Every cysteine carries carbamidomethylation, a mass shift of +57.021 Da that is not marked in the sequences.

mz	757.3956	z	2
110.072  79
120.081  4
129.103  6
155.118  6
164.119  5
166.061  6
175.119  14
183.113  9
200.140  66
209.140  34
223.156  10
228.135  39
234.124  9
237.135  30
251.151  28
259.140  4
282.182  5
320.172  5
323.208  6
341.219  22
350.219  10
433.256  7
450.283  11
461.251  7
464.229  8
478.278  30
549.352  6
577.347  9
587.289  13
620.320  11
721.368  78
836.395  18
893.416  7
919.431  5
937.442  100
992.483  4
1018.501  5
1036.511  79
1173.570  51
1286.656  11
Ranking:
* NLLHVTDTGVGMTR (99%)
Modifications: none; Mass error: +3.2 ppm; Bond coverage: 9 of 13; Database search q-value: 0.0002; Measured neutral mass: 1512.777 Da; Order not fixed by the main ion series: N1-L2, G9-V10, G11-T13
Peak identities: 110.07: immonium H | 175.12: y1 | 200.14: a2 | 209.14: internal HV-28 | 223.16: internal LH-28 | 228.14: b2 | 237.14: internal HV | 251.15: internal LH | 259.14: y2-17 | 323.21: b3-18 | 341.22: b3 | 350.22: internal LHV | 450.28: a4 | 461.25: b4-17 | 464.23: y4 | 478.28: b4 | 549.35: a5 | 577.35: b5 | 587.29: y11^2+ | 620.32: y6 | 721.37: y7 | 836.40: y8 | 919.43: y9-18 | 937.44: y9 | 1018.50: y10-18 | 1036.51: y10 | 1173.57: y11 | 1286.66: y12

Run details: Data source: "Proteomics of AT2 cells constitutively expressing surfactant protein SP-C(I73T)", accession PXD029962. The sample was sourced from Mus musculus. Sample details: strain: C57BL/6J; material: isolated lung alveolar type 2 cells; genotype: wild type (WT/CreERT). The protease used was trypsin. Acquisition details: instrument Q Exactive HF, fragmentation HCD.